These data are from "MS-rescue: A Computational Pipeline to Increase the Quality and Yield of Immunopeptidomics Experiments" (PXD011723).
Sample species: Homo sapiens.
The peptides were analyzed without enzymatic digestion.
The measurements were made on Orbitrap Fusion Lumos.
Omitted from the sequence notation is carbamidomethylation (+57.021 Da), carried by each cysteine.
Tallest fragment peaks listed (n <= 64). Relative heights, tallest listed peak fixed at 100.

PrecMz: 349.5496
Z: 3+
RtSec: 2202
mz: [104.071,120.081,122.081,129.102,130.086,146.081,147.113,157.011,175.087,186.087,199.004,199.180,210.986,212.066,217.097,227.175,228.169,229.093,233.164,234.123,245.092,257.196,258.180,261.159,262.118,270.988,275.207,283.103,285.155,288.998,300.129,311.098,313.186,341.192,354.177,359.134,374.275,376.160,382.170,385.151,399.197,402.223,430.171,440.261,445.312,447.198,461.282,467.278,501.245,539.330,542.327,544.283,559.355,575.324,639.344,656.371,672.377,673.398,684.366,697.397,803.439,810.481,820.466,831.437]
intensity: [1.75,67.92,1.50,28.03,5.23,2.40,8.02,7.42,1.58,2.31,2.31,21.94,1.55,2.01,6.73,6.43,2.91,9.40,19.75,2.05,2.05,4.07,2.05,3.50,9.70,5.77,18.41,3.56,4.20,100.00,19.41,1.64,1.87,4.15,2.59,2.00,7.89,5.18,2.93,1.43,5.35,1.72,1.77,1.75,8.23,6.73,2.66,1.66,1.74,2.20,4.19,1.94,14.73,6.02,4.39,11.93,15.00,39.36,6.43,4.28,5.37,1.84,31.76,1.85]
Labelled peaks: 147.113 [y1+ +K]; 275.207 [y2+ +K]; 374.275 [y3+ +V]; 445.312 [y4+ +A]; 559.355 [y5+ +N]; 673.398 [y6+ +N]; 820.466 [y7+ +F]; 467.278 [y8++ +L]; 227.175 [b2+ +IL]; 129.102 [y1-H2O+]; 130.086 [y1-NH3+]; 257.196 [y2-H2O+]; 258.180 [y2-NH3+]; 542.327 [y5-NH3+]; 656.371 [y6-NH3+]; 803.439 [y7-NH3+]; 402.223 [y7-NH3++]; 199.180 [a2+]; 186.087 [internal NA]; 228.169 [internal VK]; 229.093 [internal NN]; 233.164 [internal LF-CO]; 234.123 [internal FN-CO]; 261.159 [internal LF]; 262.118 [internal FN]; 285.155 [internal NAV]; 300.129 [internal NNA]; 376.160 [internal FNN]; 399.197 [internal NNAV]; 447.198 [internal FNNA]; 120.081 [F immonium]
Top hit: ILFNNAVKK
Match confidence: very high
Alternatives: -
PTMs: none; Elemental formula: C49H83N13O12; Monoisotopic mass: 1045.6284 Da; Mass error: -1.4 ppm; Share of listed intensity explained: 65%; Cleavages seen: 8 of 8; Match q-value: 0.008; From protein: Asparagine synthetase [glutamine-hydrolyzing] (ASNS, P08243); Residues: 237-245; Observed mass: 1045.627 Da; Stretches of unproven order: none